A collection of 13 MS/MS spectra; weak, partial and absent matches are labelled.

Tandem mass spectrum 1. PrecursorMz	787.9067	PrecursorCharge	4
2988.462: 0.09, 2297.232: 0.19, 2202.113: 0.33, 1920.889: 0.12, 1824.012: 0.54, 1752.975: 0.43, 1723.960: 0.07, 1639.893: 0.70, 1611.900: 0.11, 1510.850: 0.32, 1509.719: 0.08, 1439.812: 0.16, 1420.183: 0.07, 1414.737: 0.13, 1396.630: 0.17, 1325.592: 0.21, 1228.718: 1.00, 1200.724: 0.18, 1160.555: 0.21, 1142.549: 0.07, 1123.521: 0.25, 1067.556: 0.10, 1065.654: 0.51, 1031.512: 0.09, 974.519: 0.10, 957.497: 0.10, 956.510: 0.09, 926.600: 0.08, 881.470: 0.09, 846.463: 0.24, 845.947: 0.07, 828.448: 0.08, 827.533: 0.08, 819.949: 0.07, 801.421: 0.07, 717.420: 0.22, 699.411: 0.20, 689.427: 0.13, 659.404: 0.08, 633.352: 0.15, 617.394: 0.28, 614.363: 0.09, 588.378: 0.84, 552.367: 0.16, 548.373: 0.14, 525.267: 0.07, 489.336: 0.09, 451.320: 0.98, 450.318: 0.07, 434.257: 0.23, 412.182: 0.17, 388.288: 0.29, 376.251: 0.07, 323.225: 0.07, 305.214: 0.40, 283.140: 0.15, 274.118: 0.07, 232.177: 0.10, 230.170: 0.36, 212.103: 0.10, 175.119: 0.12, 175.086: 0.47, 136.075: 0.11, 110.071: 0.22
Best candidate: [+304.2071]-EAQK[+304.2071]YPNAELAW[+15.9949]C[+45.9877]QEEHK[+304.2071]
Estimated probability: 0.40
Marked peaks:
451.320 → y1+
588.378 → y2+
717.420 → y3+
846.463 → y4+
974.519 → y5+
1123.521 → y6+
1325.592 → y7+
1396.630 → y8+
1509.719 → y9+
1920.889 → y13+
434.257 → b1+
633.352 → b3+
1065.654 → b4+
1228.718 → b5+
1439.812 → b7+
1510.850 → b8+
1639.893 → b9+
1752.975 → b10+
1824.012 → b11+
699.411 → y3-H2O+
828.448 → y4-H2O+
956.510 → y5-H2O+
957.497 → y5-NH3+
1200.724 → a5+
1611.900 → a9+
212.103 → internal PN
274.118 → internal AW[+15.9949]
283.140 → internal PNA
412.182 → internal PNAE
525.267 → internal PNAEL
110.071 → Imm-H
136.075 → Imm-Y
305.214 → intact tag

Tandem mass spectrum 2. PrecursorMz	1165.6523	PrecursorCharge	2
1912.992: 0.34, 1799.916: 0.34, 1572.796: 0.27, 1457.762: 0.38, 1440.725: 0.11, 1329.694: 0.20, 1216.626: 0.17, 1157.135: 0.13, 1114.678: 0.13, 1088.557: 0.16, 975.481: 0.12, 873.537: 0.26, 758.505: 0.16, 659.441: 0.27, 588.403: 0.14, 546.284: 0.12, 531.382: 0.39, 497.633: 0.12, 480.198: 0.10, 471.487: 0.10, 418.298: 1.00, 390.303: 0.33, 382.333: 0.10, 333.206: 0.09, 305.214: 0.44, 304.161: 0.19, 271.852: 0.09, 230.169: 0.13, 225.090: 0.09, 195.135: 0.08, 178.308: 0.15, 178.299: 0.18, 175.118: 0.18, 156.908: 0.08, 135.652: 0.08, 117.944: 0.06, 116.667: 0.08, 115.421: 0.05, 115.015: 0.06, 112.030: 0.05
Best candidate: (+304.21)-IIGAVDQIQLTQAQ(+0.98)LEER
Estimated probability: 0.55
Could also be: (+304.21)-IIGAVDQIQLTQ(+0.98)AQLEER - 0.40
Protein's organism: Mus musculus
Marked peaks under the best match:
175.118 → y1+
304.161 → y2+
546.284 → y4+
975.481 → y8+
1088.557 → y9+
1216.626 → y10+
1329.694 → y11+
1457.762 → y12+
1572.796 → y13+
1799.916 → y16+
1912.992 → y17+
418.298 → b1+
531.382 → b2+
588.403 → b3+
659.441 → b4+
758.505 → b5+
873.537 → b6+
1114.678 → b8+
1440.725 → y12-NH3+
390.303 → a1+
1157.135 → precursor-NH3++
305.214 → intact tag

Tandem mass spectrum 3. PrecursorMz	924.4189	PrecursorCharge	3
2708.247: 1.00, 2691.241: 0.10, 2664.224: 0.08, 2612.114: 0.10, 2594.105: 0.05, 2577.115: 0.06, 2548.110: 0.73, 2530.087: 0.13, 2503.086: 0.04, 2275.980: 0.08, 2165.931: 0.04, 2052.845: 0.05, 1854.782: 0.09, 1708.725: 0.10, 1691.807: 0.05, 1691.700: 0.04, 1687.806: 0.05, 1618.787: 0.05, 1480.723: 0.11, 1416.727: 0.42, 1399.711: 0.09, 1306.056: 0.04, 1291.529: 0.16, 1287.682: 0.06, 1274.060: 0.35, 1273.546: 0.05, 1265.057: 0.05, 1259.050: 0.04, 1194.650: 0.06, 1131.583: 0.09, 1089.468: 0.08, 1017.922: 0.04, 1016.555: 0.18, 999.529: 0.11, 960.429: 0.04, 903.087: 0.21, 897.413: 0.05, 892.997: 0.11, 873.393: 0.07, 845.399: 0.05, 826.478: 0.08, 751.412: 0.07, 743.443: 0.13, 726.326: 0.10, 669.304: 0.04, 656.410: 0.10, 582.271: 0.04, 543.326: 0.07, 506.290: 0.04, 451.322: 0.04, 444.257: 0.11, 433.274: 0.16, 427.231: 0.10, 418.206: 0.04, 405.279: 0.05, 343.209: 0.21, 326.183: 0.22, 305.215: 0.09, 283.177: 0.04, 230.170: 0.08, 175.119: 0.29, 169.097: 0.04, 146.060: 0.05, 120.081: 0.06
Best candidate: [+304.2071]-QC[+45.9877]SGFSESDERDW[+3.9949]M[+15.9949]SIVTPAR
Estimated probability: 0.40
Marked peaks:
175.119 → y1+
343.209 → y3+
444.257 → y4+
543.326 → y5+
656.410 → y6+
743.443 → y7+
1480.723 → y12+
433.274 → b1+
582.271 → b2+
669.304 → b3+
726.326 → b4+
873.393 → b5+
960.429 → b6+
1089.468 → b7+
1291.529 → b9+
1691.700 → b12+
326.183 → y3-NH3+
427.231 → y4-NH3+
826.478 → y8-CH4SO+
1016.555 → y9-CH4SO+
1131.583 → y10-CH4SO+
1287.682 → y11-CH4SO+
1416.727 → y12-CH4SO+
1618.787 → y14-CH4SO+
897.413 → y15-H2O++
405.279 → a1+
845.399 → a5+
903.087 → precursor-CH4SO+++
120.081 → Imm-F
305.215 → intact tag

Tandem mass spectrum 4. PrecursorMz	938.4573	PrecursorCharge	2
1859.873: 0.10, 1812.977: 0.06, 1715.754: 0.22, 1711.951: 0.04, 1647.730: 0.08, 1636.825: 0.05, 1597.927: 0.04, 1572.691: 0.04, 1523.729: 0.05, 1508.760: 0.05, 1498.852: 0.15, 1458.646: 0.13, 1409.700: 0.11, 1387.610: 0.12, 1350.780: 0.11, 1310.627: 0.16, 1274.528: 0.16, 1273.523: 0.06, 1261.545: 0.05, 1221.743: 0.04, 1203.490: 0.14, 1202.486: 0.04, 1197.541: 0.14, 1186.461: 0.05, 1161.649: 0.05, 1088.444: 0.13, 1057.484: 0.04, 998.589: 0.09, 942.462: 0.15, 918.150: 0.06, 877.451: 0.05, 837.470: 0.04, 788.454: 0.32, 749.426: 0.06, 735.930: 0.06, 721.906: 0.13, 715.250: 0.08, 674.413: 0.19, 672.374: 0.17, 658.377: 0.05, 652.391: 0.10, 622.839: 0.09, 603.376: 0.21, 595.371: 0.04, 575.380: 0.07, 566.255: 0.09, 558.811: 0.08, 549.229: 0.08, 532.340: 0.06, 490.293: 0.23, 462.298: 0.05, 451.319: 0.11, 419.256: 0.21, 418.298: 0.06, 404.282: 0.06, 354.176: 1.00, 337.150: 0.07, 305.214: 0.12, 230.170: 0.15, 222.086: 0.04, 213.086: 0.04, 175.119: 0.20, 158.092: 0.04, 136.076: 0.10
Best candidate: unknown

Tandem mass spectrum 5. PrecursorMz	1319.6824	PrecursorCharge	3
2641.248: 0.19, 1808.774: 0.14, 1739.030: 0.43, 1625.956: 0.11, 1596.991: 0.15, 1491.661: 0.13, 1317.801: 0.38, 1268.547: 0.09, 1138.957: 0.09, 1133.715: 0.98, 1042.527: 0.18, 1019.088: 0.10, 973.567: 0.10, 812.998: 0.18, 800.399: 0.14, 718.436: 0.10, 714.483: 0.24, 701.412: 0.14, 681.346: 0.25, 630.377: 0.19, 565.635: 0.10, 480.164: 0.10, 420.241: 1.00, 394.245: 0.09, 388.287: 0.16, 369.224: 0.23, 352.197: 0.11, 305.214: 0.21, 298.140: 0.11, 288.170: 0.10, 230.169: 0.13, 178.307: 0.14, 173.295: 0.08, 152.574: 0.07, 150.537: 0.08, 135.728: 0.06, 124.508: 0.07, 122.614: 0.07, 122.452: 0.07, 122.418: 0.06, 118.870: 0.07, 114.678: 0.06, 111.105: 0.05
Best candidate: [+304.2071]-DPIAK[+304.2071]PSPPINPEAIDTTC[+45.9877]NSVELTW[+15.9949]QPPR
Estimated probability: 0.40
Marked peaks:
369.224 → y3+
800.399 → y6+
1042.527 → y8+
1491.661 → y12+
1808.774 → y15+
420.241 → b1+
630.377 → b3+
701.412 → b4+
1133.715 → b5+
1317.801 → b7+
812.998 → b10++
1739.030 → b11+
352.197 → y3-NH3+
298.140 → internal PEA
714.483 → internal PIAK[+304.2071]
305.214 → intact tag

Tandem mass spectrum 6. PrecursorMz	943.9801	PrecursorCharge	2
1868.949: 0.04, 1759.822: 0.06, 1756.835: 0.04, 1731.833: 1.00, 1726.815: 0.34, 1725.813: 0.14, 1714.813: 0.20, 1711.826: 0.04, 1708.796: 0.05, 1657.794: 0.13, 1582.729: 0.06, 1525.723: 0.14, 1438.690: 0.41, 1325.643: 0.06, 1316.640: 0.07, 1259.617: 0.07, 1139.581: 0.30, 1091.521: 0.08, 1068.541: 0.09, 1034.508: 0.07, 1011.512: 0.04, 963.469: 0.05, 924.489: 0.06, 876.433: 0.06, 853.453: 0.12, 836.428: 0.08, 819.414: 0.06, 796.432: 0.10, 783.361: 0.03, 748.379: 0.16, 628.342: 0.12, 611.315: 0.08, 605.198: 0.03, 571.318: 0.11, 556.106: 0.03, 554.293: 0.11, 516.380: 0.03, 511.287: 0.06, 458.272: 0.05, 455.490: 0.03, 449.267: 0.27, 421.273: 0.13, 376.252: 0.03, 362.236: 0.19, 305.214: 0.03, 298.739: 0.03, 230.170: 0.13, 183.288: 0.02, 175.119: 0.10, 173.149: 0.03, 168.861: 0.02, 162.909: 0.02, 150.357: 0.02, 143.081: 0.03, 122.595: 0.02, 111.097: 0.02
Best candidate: (+304.21)-GSP(+15.99)GEAGSAGPAGP(+15.99)P(+15.99)GLR
Estimated probability: 0.75
Marked peaks:
175.119 → y1+
458.272 → y4+
571.318 → y5+
628.342 → y6+
796.432 → y8+
853.453 → y9+
924.489 → y10+
1011.512 → y11+
1068.541 → y12+
1139.581 → y13+
1325.643 → y15+
1438.690 → y16+
1525.723 → y17+
362.236 → b1+
449.267 → b2+
748.379 → b5+
819.414 → b6+
876.433 → b7+
963.469 → b8+
1034.508 → b9+
1091.521 → b10+
1259.617 → b12+
1316.640 → b13+
554.293 → y5-NH3+
611.315 → y6-NH3+
836.428 → y9-NH3+
421.273 → a2+
305.214 → intact tag

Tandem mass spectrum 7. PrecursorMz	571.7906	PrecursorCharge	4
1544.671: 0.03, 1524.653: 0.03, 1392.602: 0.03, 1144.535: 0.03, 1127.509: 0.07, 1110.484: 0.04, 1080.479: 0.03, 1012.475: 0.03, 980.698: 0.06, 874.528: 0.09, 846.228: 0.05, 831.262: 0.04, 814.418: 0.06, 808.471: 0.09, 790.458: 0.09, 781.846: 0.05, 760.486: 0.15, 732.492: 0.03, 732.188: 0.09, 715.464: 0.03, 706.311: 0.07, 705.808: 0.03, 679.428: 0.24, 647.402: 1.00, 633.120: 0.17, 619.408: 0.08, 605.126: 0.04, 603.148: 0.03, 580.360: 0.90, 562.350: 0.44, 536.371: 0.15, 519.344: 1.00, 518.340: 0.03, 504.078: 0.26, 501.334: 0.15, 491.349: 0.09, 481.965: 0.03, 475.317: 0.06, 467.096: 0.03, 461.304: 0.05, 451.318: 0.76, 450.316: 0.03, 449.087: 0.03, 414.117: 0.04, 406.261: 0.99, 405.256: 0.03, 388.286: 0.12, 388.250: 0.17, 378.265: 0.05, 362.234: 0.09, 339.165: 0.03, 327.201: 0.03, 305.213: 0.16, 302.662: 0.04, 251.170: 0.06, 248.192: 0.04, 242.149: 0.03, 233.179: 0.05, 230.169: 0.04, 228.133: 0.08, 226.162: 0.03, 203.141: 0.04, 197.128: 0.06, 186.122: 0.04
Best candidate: (+304.21)-TIQLNVC(+45.99)NSEEVEK(+304.21) with an aluminium ion in place of three protons (+23.958 Da); the site is not settled
Estimated probability: 0.40
Marked peaks:
451.318 → y1+
226.162 → y1++
580.360 → y2+
679.428 → y3+
808.471 → y4+
705.808 → y9++
1524.653 → y10+
406.261 → b1+
519.344 → b2+
647.402 → b3+
760.486 → b4+
874.528 → b5+
562.350 → y2-H2O+
790.458 → y4-H2O+
1144.535 → y7-H2O+
1392.602 → y9-H2O+
501.334 → b2-H2O+
378.265 → a1+
491.349 → a2+
619.408 → a3+
732.492 → a4+
228.133 → internal LN
242.149 → internal IQ
327.201 → internal LNV
504.078 → internal C[+45.9877]NSE[+23.9581]
305.213 → intact tag

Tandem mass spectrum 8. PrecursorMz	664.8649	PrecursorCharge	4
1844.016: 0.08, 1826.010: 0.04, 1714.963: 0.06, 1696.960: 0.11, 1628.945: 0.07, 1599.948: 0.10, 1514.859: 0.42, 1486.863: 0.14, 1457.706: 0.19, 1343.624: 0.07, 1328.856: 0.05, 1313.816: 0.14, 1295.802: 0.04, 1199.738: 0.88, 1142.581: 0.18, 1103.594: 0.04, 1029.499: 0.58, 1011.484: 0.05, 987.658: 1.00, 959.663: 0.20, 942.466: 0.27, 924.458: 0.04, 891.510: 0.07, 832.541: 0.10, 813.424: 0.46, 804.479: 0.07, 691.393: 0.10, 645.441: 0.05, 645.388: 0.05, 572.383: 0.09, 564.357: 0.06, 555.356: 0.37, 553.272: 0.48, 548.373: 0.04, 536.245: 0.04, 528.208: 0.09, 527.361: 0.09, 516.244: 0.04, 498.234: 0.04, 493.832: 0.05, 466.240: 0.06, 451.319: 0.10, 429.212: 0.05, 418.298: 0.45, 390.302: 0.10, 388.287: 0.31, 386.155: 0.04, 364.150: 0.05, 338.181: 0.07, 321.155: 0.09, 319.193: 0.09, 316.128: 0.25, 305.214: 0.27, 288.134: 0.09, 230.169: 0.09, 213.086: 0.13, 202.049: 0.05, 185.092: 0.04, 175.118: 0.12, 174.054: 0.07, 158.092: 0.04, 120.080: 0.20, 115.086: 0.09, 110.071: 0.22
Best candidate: (+304.21)-IHK(+304.21)PDPW(+31.99)LSEFLSQYR
Estimated probability: 0.90
Protein's organism: Mus musculus
Marked peaks:
175.118 → y1+
338.181 → y2+
466.240 → y3+
553.272 → y4+
813.424 → y6+
942.466 → y7+
1029.499 → y8+
1142.581 → y9+
1457.706 → y11+
418.298 → b1+
555.356 → b2+
987.658 → b3+
1199.738 → b5+
1514.859 → b7+
1714.963 → b9+
1844.016 → b10+
158.092 → y1-NH3+
321.155 → y2-NH3+
536.245 → y4-NH3+
924.458 → y7-H2O+
1011.484 → y8-H2O+
1343.624 → y10-NH3+
1696.960 → b9-H2O+
1826.010 → b10-H2O+
390.302 → a1+
527.361 → a2+
959.663 → a3+
1486.863 → a7+
185.092 → internal PD-CO
213.086 → internal PD
288.134 → internal PW(+31.99)-CO
316.128 → internal PW(+31.99)
364.150 → internal SEF
429.212 → internal PW(+31.99)L
516.244 → internal PW(+31.99)LS
528.208 → internal PDPW(+31.99)
645.388 → internal K(+304.21)PD
110.071 → Imm-H
120.080 → Imm-F
305.214 → intact tag

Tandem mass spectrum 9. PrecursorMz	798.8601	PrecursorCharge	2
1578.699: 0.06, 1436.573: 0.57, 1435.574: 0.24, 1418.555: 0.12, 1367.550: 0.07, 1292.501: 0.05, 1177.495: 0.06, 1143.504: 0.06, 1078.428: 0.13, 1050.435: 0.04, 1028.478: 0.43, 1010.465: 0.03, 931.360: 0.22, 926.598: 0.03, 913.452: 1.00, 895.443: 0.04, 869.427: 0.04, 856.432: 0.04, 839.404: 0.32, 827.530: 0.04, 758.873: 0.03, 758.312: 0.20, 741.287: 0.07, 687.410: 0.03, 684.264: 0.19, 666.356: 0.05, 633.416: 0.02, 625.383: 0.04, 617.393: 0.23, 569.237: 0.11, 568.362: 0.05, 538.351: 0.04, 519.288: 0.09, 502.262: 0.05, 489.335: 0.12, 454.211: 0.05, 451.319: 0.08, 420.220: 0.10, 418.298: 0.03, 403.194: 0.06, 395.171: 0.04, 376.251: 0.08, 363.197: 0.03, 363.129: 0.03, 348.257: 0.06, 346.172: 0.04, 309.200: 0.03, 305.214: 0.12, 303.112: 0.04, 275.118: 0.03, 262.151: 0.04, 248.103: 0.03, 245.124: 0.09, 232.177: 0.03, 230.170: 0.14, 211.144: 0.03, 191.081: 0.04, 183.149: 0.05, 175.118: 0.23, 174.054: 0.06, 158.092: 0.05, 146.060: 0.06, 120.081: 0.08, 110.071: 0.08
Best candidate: [+304.2071]-C[+45.9877]DDGW[+3.9949]FVGTSR
Estimated probability: 0.40
Marked peaks:
175.118 → y1+
262.151 → y2+
363.197 → y3+
420.220 → y4+
519.288 → y5+
666.356 → y6+
856.432 → y7+
913.452 → y8+
1028.478 → y9+
1143.504 → y10+
454.211 → b1+
569.237 → b2+
684.264 → b3+
741.287 → b4+
931.360 → b5+
1078.428 → b6+
1177.495 → b7+
158.092 → y1-NH3+
245.124 → y2-NH3+
346.172 → y3-NH3+
403.194 → y4-NH3+
502.262 → y5-NH3+
839.404 → y7-NH3+
895.443 → y8-H2O+
1010.465 → y9-H2O+
1050.435 → a6+
248.103 → internal GW[+3.9949]
363.129 → internal DGW[+3.9949]
395.171 → internal GW[+3.9949]F
120.081 → Imm-F
305.214 → intact tag

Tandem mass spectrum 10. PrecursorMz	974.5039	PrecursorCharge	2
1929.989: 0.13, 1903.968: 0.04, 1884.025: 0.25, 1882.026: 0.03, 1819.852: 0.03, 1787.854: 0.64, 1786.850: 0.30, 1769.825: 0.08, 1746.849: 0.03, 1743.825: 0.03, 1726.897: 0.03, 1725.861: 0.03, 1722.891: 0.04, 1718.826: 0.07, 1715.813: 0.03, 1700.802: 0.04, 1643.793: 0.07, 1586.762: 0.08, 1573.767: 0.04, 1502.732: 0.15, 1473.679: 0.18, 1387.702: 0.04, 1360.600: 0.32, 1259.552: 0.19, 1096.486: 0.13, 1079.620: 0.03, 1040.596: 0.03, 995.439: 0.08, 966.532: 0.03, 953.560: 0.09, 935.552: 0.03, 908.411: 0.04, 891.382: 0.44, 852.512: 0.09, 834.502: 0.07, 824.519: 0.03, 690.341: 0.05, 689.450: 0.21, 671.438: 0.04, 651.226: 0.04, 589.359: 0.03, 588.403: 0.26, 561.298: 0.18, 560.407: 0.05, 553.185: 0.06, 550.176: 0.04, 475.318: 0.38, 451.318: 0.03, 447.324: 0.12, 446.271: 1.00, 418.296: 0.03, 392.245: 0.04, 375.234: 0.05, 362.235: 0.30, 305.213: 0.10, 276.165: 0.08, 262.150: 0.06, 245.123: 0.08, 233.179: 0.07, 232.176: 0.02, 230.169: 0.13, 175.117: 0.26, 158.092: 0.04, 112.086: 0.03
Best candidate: (+304.21)-GLLTYTSW(+31.99)EDALSR
Estimated probability: 0.90
Protein's organism: Mus musculus
Marked peaks:
175.117 → y1+
262.150 → y2+
375.234 → y3+
446.271 → y4+
561.298 → y5+
690.341 → y6+
908.411 → y7+
995.439 → y8+
1096.486 → y9+
1259.552 → y10+
1360.600 → y11+
1473.679 → y12+
1586.762 → y13+
362.235 → b1+
475.318 → b2+
588.403 → b3+
689.450 → b4+
852.512 → b5+
953.560 → b6+
1040.596 → b7+
1387.702 → b9+
1502.732 → b10+
1573.767 → b11+
158.092 → y1-NH3+
245.123 → y2-NH3+
891.382 → y7-NH3+
671.438 → b4-H2O+
834.502 → b5-H2O+
935.552 → b6-H2O+
447.324 → a2+
560.407 → a3+
824.519 → a5+
550.176 → internal SW(+31.99)ED
112.086 → Imm-R-NH3
305.213 → intact tag

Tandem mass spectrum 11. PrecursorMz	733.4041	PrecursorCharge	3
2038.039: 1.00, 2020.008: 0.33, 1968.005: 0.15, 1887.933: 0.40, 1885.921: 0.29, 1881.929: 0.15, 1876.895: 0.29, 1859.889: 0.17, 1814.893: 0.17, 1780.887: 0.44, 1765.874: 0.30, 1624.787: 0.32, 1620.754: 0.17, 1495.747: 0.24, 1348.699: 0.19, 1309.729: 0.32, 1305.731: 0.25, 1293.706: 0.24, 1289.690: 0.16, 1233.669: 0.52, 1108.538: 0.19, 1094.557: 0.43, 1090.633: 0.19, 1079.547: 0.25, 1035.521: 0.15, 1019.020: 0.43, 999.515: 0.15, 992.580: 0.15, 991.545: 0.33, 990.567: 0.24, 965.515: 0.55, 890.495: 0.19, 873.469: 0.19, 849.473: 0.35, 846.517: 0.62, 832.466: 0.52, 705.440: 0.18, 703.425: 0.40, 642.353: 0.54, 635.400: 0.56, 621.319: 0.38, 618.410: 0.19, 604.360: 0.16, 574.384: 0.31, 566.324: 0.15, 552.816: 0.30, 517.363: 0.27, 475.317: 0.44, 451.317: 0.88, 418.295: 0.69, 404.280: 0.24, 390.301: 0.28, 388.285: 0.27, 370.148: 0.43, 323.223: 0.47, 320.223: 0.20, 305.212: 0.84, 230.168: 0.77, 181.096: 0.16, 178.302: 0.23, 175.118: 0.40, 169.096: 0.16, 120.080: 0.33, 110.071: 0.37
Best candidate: (+304.21)-LGVEFDEITAD(-18.01)DRK(+304.21)
Estimated probability: 0.45
Could also be: (+304.21)-LGVEFDEITADD(-18.01)RK(+304.21) - 0.45
Protein's organism: Mus musculus
Marked peaks under the best match:
451.317 → y1+
890.495 → y5+
991.545 → y6+
552.816 → y7++
1233.669 → y8+
1348.699 → y9+
1495.747 → y10+
1624.787 → y11+
1780.887 → y13+
418.295 → b1+
475.317 → b2+
574.384 → b3+
703.425 → b4+
965.515 → b6+
1094.557 → b7+
873.469 → y5-NH3+
390.301 → a1+
120.080 → Imm-F
305.212 → intact tag

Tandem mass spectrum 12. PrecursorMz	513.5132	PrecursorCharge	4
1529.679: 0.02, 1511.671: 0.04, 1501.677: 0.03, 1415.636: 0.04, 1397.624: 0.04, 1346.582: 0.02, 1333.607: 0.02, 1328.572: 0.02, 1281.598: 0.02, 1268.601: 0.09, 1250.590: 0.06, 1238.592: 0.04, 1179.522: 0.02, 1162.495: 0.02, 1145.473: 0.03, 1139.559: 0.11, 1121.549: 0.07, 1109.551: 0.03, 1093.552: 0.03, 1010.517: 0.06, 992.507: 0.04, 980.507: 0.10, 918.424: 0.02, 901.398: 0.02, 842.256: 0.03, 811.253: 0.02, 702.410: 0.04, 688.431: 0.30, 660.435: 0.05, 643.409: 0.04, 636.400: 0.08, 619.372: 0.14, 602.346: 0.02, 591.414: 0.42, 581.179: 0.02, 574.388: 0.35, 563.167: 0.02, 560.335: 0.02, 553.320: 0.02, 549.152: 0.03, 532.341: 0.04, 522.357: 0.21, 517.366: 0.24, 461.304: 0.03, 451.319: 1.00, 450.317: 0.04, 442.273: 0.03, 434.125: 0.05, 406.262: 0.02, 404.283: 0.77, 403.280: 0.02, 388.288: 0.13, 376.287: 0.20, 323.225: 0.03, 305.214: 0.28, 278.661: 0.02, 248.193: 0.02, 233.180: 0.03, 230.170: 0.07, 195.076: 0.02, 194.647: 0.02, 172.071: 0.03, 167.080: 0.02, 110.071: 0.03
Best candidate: (+304.21)-VLGNPSNEEM(+15.99)NAK(+304.21) and an aluminium ion in place of three protons (+23.958 Da), position not fixed by the fragments
Estimated probability: 0.90
Protein's organism: Mus musculus
Marked peaks:
451.319 → y1+
522.357 → y2+
636.400 → y3+
1179.522 → y7+
404.283 → b1+
517.366 → b2+
574.388 → b3+
688.431 → b4+
1139.559 → b8+
1268.601 → b9+
1415.636 → b10+
1529.679 → b11+
619.372 → y3-NH3+
1162.495 → y7-NH3+
1346.582 → y9-NH3+
1121.549 → b8-H2O+
1250.590 → b9-H2O+
1397.624 → b10-H2O+
1511.671 → b11-H2O+
376.287 → a1+
660.435 → a4+
1501.677 → a11+
172.071 → internal GN
581.179 → internal PSNE(+23.96)E
305.214 → intact tag

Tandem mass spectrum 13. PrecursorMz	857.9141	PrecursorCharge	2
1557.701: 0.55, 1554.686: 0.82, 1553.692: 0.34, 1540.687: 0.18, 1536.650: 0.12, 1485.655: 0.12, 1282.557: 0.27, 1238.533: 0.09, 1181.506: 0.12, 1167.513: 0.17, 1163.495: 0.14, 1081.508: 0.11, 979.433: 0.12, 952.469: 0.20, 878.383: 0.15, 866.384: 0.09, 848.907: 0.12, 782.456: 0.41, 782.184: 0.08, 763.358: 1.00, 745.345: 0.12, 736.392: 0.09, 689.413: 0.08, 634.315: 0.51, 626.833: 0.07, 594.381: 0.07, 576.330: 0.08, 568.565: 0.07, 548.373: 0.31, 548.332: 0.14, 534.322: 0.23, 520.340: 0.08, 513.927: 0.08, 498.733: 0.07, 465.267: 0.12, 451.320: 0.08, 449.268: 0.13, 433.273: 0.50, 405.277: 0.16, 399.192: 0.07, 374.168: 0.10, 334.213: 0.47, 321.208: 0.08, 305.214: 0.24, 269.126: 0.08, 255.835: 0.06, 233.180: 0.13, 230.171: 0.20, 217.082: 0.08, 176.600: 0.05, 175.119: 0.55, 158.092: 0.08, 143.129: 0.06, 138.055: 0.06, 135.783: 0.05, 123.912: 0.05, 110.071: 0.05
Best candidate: (+304.21)-QTW(+15.99)TDEGSVSER
Estimated probability: 0.90
Protein's organism: Mus musculus
Marked peaks:
175.119 → y1+
634.315 → y6+
763.358 → y7+
878.383 → y8+
979.433 → y9+
1181.506 → y10+
1282.557 → y11+
433.273 → b1+
534.322 → b2+
736.392 → b3+
952.469 → b5+
1081.508 → b6+
158.092 → y1-NH3+
374.168 → y3-NH3+
745.345 → y7-H2O+
1163.495 → y10-H2O+
405.277 → a1+
848.907 → precursor-H2O++
217.082 → internal TD
305.214 → intact tag

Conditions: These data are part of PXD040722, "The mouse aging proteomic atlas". The sample is from Mus musculus. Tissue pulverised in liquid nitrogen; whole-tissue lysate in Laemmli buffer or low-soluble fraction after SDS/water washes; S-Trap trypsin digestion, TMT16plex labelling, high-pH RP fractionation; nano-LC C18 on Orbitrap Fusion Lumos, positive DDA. Cleavage enzyme: trypsin. Spectrometer: Orbitrap Fusion Lumos.